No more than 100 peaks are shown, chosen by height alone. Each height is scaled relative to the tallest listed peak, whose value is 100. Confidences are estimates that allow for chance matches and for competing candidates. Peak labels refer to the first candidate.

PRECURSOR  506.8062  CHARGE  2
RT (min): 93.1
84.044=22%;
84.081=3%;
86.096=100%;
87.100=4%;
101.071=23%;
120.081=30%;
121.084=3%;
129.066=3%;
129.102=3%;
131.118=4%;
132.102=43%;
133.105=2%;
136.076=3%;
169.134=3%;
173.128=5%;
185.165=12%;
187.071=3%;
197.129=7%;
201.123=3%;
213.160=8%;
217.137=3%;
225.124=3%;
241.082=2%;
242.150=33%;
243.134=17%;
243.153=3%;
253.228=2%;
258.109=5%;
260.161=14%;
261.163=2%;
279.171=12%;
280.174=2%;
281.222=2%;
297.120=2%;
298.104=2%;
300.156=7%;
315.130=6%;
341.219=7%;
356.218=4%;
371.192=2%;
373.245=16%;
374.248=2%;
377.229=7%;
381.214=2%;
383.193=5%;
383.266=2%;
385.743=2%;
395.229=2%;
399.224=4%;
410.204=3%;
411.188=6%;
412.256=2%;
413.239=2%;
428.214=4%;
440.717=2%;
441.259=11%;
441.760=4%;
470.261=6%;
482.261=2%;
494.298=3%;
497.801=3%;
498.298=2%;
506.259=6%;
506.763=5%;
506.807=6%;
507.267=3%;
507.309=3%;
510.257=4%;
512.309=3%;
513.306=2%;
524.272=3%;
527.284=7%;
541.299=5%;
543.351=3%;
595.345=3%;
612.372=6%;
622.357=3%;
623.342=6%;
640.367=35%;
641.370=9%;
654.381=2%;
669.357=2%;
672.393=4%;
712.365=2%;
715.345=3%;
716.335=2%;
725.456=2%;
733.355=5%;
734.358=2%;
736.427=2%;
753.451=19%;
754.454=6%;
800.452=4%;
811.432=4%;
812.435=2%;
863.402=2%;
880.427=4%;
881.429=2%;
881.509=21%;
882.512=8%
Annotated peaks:
ion	m/z
Imm-Q-NH3	84.044
Imm-L/I	86.096
Imm-L/I isotope	87.100
a(1)	101.071
y(1)	132.102
y(1) isotope	133.105
int. LV-CO	185.165
int. DA	187.071
int. LV	213.160
y(2)-H2O	242.150
y(2)-NH3	243.134
y(2)-H2O isotope	243.153
y(2)	260.161
y(2) isotope	261.163
b(3)-H2O	297.120
b(3)-NH3	298.104
int. DAL	300.156
b(3)	315.130
y(3)-NH3	356.218
y(3)	373.245
y(3) isotope	374.248
int. DALV	399.224
b(4)-H2O	410.204
b(4)-NH3	411.188
b(4)	428.214
precursor-H2O++	497.801
precursor-H2O++ isotope	498.298
precursor++	506.807
precursor++ isotope	507.309
b(5)-NH3	510.257
b(5)	527.284
a(6)	612.372
b(6)-H2O	622.357
b(6)-NH3	623.342
b(6)	640.367
b(6) isotope	641.370
a(7)	725.456
b(7)-NH3	736.427
b(7)	753.451
b(7) isotope	754.454
b(8)	881.509
b(8) isotope	882.512
Peptide matches: {"QDALVILQL": "uncertain", "VLQEGLLQL": "uncertain"}

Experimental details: The sample is from Homo sapiens. Experimental condition: run type: fraction series; strain: SK-N-MC expressing HLA-A*02:01; material: cells; health: Ewing sarcoma; treatment: interferon gamma; dose: 100 IU/mL; time: 24 h; extract: HLA class I peptides (bb7.2 immunoprecipitation); fraction: 9. Measurement was carried out with no protease digestion. Instrument: Orbitrap Fusion; fragmentation: HCD.